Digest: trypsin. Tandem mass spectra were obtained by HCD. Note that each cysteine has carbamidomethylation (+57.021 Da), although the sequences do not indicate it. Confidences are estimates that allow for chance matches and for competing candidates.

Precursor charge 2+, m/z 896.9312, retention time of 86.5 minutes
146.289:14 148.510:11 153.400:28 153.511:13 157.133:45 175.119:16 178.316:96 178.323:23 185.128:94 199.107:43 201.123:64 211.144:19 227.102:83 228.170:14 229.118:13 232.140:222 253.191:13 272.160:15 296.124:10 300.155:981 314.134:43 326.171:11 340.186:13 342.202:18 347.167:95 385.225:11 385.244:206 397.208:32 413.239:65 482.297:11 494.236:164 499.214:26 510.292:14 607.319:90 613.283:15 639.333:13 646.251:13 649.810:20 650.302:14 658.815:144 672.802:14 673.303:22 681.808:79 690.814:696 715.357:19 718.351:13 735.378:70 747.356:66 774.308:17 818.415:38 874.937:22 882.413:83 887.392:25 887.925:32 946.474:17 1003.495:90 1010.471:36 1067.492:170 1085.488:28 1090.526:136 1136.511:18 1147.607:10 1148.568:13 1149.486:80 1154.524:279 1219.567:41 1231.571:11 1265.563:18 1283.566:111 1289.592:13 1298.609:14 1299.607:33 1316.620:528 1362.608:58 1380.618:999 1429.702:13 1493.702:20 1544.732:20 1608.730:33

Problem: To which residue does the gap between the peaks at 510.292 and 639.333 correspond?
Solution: The gap comes to 129.041. The residue that fits is glutamate (E), residue mass 129.043.

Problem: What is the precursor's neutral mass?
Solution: Computed: 1791.848 Da. Method: (m/z − 1.00728) × 2.

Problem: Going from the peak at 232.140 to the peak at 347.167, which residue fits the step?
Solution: A difference of 115.027 is observed; it matches aspartate (D), residue mass 115.027.

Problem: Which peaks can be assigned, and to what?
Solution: y1 +R (175.119), y2 +G (232.140), y3 +D (347.167), y4 +F (494.236), y5 +L (607.319), y6 +Q (735.378), y7 +M[Oxidation] (882.413), y8 +Q (1010.471), y9 +G (1067.492), y10 +S (1154.524), y11 +E (1283.566), y12 +P (1380.618), y12^2 (690.814), y13 +L (1493.702), y13^2 (747.356), y14 +D (1608.730), b2 +LA (185.128), b3 +D (300.155), b4 +L (413.239), b5 +P (510.292), b6 +E (639.333), y6-NH3 (718.351), y7-CH4SO (818.415), y8-CH4SO (946.474), y9-CH4SO (1003.495), y10-CH4SO (1090.526), y10-H2O (1136.511), y11-CH4SO (1219.567), y11-H2O (1265.563), y12-CH4SO (1316.620), y12-H2O (1362.608), y12-CH4SO^2 (658.815), y12-H2O^2 (681.808), y13-CH4SO (1429.702), y13-CH4SO^2 (715.357), y14-CH4SO (1544.732), a2 (157.133), a3 (272.160), a4 (385.244), a5 (482.297), precursor-H2O^2 (887.925), PE-CO internal (199.107), DL-CO internal (201.123), LP internal (211.144), PE internal (227.102), DL internal (229.118), PES-H2O internal (296.124), PES internal (314.134), DLP internal (326.171), LPE internal (340.186), ADLP internal (397.208), PESGQ internal (499.214), PESGQM[Oxidation] internal (646.251)

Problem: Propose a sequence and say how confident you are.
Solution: LADLPESGQM[Oxidation]QLFDGR [very high, 99%]

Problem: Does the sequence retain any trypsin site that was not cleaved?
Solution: There are none.